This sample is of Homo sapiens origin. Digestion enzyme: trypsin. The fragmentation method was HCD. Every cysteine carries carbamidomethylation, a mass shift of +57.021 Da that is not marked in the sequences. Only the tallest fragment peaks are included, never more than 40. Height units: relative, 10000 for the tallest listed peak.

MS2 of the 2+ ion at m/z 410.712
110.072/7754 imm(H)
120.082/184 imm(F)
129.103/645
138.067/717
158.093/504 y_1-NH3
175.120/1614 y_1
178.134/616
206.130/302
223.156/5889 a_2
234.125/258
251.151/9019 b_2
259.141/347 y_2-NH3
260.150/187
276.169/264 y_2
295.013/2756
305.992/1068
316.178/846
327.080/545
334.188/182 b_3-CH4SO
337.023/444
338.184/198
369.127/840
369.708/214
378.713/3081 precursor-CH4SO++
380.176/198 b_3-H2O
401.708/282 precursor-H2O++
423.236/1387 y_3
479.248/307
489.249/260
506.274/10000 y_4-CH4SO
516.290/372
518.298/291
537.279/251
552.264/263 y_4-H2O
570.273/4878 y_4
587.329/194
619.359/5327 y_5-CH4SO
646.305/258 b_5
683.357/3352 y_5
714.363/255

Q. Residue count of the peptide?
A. Residue count: 6.

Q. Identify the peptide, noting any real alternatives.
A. HLM(+15.99)FTR
Reliability: firm, 99%

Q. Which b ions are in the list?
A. b2 and b5.

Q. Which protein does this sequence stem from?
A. Ribosome production factor 1 (RPF1, Q9H9Y2), residues 64 to 69.

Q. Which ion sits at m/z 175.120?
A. The ion observed at m/z 175.120 is y_1. It represents the last residue (R), charge 1+.